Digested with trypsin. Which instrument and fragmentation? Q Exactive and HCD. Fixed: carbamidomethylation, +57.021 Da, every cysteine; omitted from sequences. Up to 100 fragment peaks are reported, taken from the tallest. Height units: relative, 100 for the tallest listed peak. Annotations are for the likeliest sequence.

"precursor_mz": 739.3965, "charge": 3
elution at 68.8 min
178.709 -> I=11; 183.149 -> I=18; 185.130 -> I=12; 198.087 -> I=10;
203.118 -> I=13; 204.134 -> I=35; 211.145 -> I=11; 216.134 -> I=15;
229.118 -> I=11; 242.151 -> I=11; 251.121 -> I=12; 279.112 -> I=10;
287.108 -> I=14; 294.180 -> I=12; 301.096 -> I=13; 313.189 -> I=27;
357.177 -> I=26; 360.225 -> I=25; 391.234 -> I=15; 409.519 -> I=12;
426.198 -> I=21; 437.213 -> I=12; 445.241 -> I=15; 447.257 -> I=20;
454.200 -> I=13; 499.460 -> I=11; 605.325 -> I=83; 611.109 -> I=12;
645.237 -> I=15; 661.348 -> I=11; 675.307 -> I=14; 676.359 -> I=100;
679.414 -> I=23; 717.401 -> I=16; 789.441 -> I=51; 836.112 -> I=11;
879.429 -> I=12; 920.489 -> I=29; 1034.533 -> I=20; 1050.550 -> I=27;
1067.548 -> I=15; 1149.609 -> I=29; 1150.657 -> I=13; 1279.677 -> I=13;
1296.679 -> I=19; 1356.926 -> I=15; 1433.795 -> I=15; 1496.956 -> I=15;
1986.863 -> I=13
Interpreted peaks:
* 204.13 = y2 +GK
* 360.23 = y4 +GV
* 447.26 = y5 +S
* 605.33 = y7 +GT
* 676.36 = y8 +A
* 789.44 = y9 +L
* 920.49 = y10 +M
* 1067.55 = y11 +F
* 1433.80 = y15
* 717.40 = y15 2+
* 242.15 = b3 +AGL
* 357.18 = b4 +D
* 1050.55 = b11
* 1149.61 = b12 +V
* 1296.68 = b13 +F
* 454.20 = b5-NH3
* 1279.68 = b13-NH3
* 183.15 = int. PI-CO
* 185.13 = int. LA
* 211.15 = int. PI
* 216.13 = int. SK
* 229.12 = int. LD
* 313.19 = int. PSK
Top candidate: AGLDNPSKPIGVFMLAGTSGVGK
ID confidence: 99%
Calculated mass: 2215.1671 Da | Precursor error: +0.3 ppm | Matched intensity: 64% | Cleavages seen: 12 of 22 | Measured neutral mass: 2215.168 Da | Order not fixed by the main ion series: A1-L3, N5-K8, P9-G11, G17-T18, G20-V21, G22-K23